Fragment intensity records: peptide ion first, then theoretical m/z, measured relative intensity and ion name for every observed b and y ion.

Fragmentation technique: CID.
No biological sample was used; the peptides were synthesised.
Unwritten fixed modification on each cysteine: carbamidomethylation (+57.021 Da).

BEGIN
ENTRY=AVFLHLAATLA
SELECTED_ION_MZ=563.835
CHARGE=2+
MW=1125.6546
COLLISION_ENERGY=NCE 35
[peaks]
519.311; 100 b10^2
924.530; 43 b9
823.482; 24 b8
752.445; 18 b7
462.769; 11 b9^2
203.139; 9 y2
304.187; 7 y3
375.224; 7 y4
478.782; 6 y9^2
956.556; 6 y9
528.316; 5 y10^2
696.404; 5 y7
809.488; 4 y8
681.408; 3 b6
318.181; 1 b3
412.245; 1 b8^2
446.261; 1 y5
END

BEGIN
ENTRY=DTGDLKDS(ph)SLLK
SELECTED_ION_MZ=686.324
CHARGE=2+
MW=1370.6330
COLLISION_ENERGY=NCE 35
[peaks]
628.810; 100 y11^2
578.286; 13 y10^2
627.311; 9 y5
630.309; 9 b6
502.214; 8 b5
983.517; 8 y8
460.313; 7 y4
870.433; 7 y7
389.130; 6 b4
492.262; 6 y8^2
745.336; 6 b7
260.197; 4 y2
742.338; 4 y6
1225.535; 4 b11
371.673; 3 y6^2
500.187; 3 b9^2
549.776; 3 y9^2
556.729; 3 b10^2
613.271; 3 b11^2
1112.451; 3 b10
217.082; 2 b2
274.103; 2 b3
373.281; 2 y3
456.671; 2 b8^2
1155.566; 2 y10
912.335; 1 b8
999.367; 1 b9
END

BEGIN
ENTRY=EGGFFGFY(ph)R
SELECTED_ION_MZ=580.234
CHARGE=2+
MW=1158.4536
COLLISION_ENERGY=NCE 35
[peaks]
622.238; 100 y4
769.307; 44 y5
418.149; 23 y2
565.217; 16 y3
538.230; 6 b5
458.691; 5 y6^2
385.157; 4 y5^2
487.202; 4 y7^2
391.161; 3 b4
916.375; 2 y6
515.713; 1 y8^2
742.320; 1 b7
973.397; 1 y7
END

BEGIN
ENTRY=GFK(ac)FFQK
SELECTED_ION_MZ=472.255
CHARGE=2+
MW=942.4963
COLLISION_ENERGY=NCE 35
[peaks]
569.308; 100 y4
739.414; 96 y5
375.203; 79 b3
370.211; 53 y5^2
797.398; 36 b6
205.097; 20 b2
422.240; 20 y3
669.340; 17 b5
522.271; 13 b4
147.113; 10 y1
275.171; 9 y2
443.745; 7 y6^2
END

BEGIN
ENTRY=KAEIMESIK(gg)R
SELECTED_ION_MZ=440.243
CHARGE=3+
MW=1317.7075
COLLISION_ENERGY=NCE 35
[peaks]
417.257; 100 y2
617.373; 47 y4
573.307; 38 b5
309.190; 33 y4^2
530.341; 33 y3
702.349; 27 b6
789.381; 17 b7
373.711; 16 y5^2
265.674; 15 y3^2
395.194; 15 b7^2
595.814; 14 y9^2
746.416; 11 y5
560.295; 10 y8^2
351.678; 9 b6^2
175.119; 6 y1
329.182; 5 b3
200.139; 4 b2
287.157; 4 b5^2
209.132; 3 y2^2
495.774; 3 y7^2
902.465; 3 b8
442.266; 2 b4
572.805; 2 b9^2
END

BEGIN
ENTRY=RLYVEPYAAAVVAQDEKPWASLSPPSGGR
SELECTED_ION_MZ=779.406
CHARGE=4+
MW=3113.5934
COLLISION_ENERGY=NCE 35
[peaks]
849.108; 100 b23^3
570.299; 83 y6
657.331; 78 y7
952.499; 65 b17^2
753.392; 33 b20^3
571.285; 27 y16^3
617.335; 27 b11^2
666.869; 24 b12^2
567.801; 23 b10^2
702.388; 21 b13^2
888.452; 18 b16^2
770.416; 16 y8
1129.584; 13 b20^2
857.448; 12 y9
766.417; 11 b14^2
1273.158; 11 b23^2
891.942; 10 y17^2
532.324; 9 b4
1094.065; 9 b19^2
285.653; 8 y6^2
1173.100; 8 b21^2
667.686; 7 b18^3
729.713; 7 b19^3
820.097; 7 b22^3
856.424; 7 y16^2
941.476; 7 y18^2
473.247; 6 y5
661.367; 6 b5
1229.642; 6 b22^2
823.930; 5 b15^2
329.169; 4 y7^2
606.312; 4 y12^2
942.820; 4 b26^3
1134.594; 4 b10
1233.663; 4 b11
670.359; 3 y13^2
734.881; 3 y14^2
758.420; 3 b6
894.789; 3 y26^3
991.010; 3 y19^2
992.520; 3 b8
1063.557; 3 b9
496.764; 2 b8^2
635.335; 2 b17^3
792.394; 2 y15^2
818.752; 2 y24^3
881.459; 2 b24^3
921.483; 2 b7
928.485; 2 y10
986.838; 2 y28^3
1001.026; 2 b18^2
1026.529; 2 y20^2
1332.731; 2 b12
376.194; 1 y4
961.827; 1 b27^3
980.835; 1 b28^3
1062.048; 1 y21^2
END

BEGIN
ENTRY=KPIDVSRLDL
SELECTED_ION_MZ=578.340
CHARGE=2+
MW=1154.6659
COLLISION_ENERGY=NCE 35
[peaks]
512.793; 100 b9^2
514.293; 67 y9^2
1027.578; 67 y9
817.441; 53 y7
702.414; 35 y6
930.525; 35 y8
454.266; 19 b4
603.346; 16 y5
455.279; 12 b8^2
226.155; 7 b2
553.334; 7 b5
339.239; 5 b3
398.737; 5 b7^2
516.314; 5 y4
END

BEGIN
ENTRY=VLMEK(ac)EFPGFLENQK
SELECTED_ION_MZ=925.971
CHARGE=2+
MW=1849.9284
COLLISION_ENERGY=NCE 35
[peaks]
932.484; 100 y8
1079.552; 79 y9
1208.595; 48 y10
819.895; 40 y13^2
772.391; 32 b6
631.341; 29 y5
1220.602; 24 b10
1333.686; 19 b11
1378.700; 17 y11
518.257; 16 y4
835.431; 15 y7
1462.729; 15 b12
754.375; 14 y12^2
389.214; 13 y3
643.348; 12 b5
778.409; 10 y6
1016.512; 7 b8
1073.534; 6 b9
1507.743; 6 y12
689.854; 5 y11^2
1704.830; 5 b14
1576.772; 4 b13
473.243; 3 b4
852.919; 3 b14^2
788.889; 2 b13^2
876.437; 2 y14^2
1638.783; 2 y13
540.280; 1 y9^2
919.459; 1 b7
END

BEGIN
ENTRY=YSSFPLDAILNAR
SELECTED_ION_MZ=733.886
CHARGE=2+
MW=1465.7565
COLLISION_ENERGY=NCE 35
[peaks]
982.568; 100 y9
491.788; 19 y9^2
473.283; 15 y4
657.404; 10 y6
565.322; 9 y10^2
586.367; 8 y5
772.431; 8 y7
360.199; 7 y3
1216.668; 7 y11
485.203; 6 b4
885.515; 5 y8
1129.636; 5 y10
608.838; 4 y11^2
810.367; 4 b7
251.103; 3 b2
994.488; 3 b9
246.156; 2 y2
338.135; 2 b3
652.354; 2 y12^2
695.340; 2 b6
881.404; 2 b8
1107.572; 2 b10
1221.615; 1 b11
END

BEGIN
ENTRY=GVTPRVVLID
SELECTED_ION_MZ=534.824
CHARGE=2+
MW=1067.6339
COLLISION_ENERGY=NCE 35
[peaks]
468.305; 100 b9^2
822.520; 28 b8
411.763; 11 b8^2
456.779; 10 y8^2
459.281; 10 y4
709.436; 9 b7
811.504; 9 y7
247.129; 7 y2
360.213; 4 y3
258.145; 3 b3
912.551; 3 y8
935.604; 3 b9
406.255; 2 y7^2
506.314; 2 y9^2
511.299; 2 b5
610.367; 2 b6
END

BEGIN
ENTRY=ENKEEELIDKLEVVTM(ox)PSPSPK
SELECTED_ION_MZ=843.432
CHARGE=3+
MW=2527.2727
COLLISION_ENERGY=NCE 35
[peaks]
959.487; 100 y9
612.335; 95 y6
860.418; 70 y8
950.011; 54 y17^2
1058.555; 39 y10
759.316; 34 b6
1007.506; 34 b17^2
785.404; 32 b13^2
714.892; 28 y13^2
885.462; 28 b15^2
1187.598; 25 y11
1079.053; 24 y19^2
828.948; 23 y15^2
834.938; 22 b14^2
958.980; 22 b16^2
772.405; 18 y14^2
1143.064; 18 b20^2
735.870; 14 b12^2
985.484; 14 b8
1014.532; 14 y18^2
1191.591; 13 b21^2
594.302; 11 y11^2
671.348; 11 b11^2
1051.022; 11 b18^2
1100.511; 11 b9
428.250; 9 y4
872.400; 9 b7
614.806; 8 b10^2
1300.682; 8 y12
630.273; 7 b5
515.282; 6 y5
1099.548; 6 b19^2
430.713; 5 y8^2
501.230; 5 b4
529.781; 5 y10^2
1228.606; 5 b10
480.247; 3 y9^2
650.844; 3 y12^2
315.640; 2 b5^2
331.198; 2 y3
372.188; 2 b3
380.189; 2 y7^2
493.245; 2 b8^2
1341.690; 2 b11
1470.732; 2 b12
1569.801; 2 b13
244.166; 1 y2
END

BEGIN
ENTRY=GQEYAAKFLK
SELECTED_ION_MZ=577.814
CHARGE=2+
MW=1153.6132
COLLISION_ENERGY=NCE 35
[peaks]
840.498; 100 y7
969.540; 95 y8
677.434; 79 y6
1008.515; 47 b9
606.397; 46 y5
407.265; 44 y3
485.274; 44 y8^2
549.230; 41 b5
315.130; 33 b3
186.087; 29 b2
535.360; 26 y4
895.431; 17 b8
620.267; 14 b6
478.193; 11 b4
260.197; 9 y2
504.761; 7 b9^2
420.753; 6 y7^2
748.362; 6 b7
339.221; 2 y6^2
448.219; 2 b8^2
303.702; 1 y5^2
374.685; 1 b7^2
END